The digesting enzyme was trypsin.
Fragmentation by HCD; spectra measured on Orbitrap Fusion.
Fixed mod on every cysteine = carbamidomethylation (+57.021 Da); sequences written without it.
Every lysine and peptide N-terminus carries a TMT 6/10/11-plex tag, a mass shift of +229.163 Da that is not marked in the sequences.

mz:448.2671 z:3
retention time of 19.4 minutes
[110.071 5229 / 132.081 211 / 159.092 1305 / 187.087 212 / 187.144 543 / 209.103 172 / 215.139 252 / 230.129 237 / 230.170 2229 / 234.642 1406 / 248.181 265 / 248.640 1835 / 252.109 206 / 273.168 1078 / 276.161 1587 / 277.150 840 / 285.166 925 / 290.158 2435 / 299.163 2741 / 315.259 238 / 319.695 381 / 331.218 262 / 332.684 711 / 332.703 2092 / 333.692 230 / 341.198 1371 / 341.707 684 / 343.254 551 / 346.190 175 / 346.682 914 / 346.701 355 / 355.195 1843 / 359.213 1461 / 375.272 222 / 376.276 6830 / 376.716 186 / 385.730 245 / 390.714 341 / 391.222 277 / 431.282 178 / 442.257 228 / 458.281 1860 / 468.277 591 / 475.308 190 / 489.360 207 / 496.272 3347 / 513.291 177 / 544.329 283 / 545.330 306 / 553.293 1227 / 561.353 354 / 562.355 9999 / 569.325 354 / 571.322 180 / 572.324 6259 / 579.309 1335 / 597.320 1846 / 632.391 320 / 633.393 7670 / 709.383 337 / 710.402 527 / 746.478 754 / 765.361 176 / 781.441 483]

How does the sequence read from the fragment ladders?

From precursor m/z 448.2671 and charge 3+, the neutral mass comes to 1341.779 Da.

y series, C-terminal end first, starting from the mass of water plus a proton (19.018):
y1 376.276: +357.258 = K(+229.16)
y2 562.355: +186.079 = W
y3 633.393: +71.038 = A
y4 746.478: +113.085 = L/I
Mass difference, last y ion to MH+: 596.31 = a gap, not read here

Starting from a proton (1.007), the b series reads from the N-terminus:
b1 359.213: +358.206 = E with the terminal +229.16
b2 496.272: +137.059 = H
b3 597.320: +101.048 = T
b4 710.402: +113.082 = L/I
b5 781.441: +71.039 = A
From the last b ion to the whole peptide (MH+ - H2O): 543.34 = perhaps K(+229.16) + W (order unknown)

EHTLAWK, calculated mass 1341.781 Da, is the peptide that was matched. The mass differences alone cannot distinguish L from I.

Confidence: 99%
Interpreted peaks:
m/z 110.071: imm. H
m/z 159.092: imm. W
m/z 187.144: internal TL-CO
m/z 215.139: internal TL
m/z 230.170: whole tag
m/z 248.640: b2++
m/z 273.168: y2-NH3++
m/z 290.158: b3-H2O++
m/z 299.163: b3++
m/z 331.218: a1
m/z 346.701: b4-H2O++
m/z 359.213: b1
m/z 376.276: y1
m/z 391.222: b5++
m/z 468.277: a2
m/z 496.272: b2
m/z 545.330: y2-NH3
m/z 562.355: y2
m/z 569.325: a3
m/z 579.309: b3-H2O
m/z 597.320: b3
m/z 633.393: y3
m/z 710.402: b4
m/z 746.478: y4
m/z 781.441: b5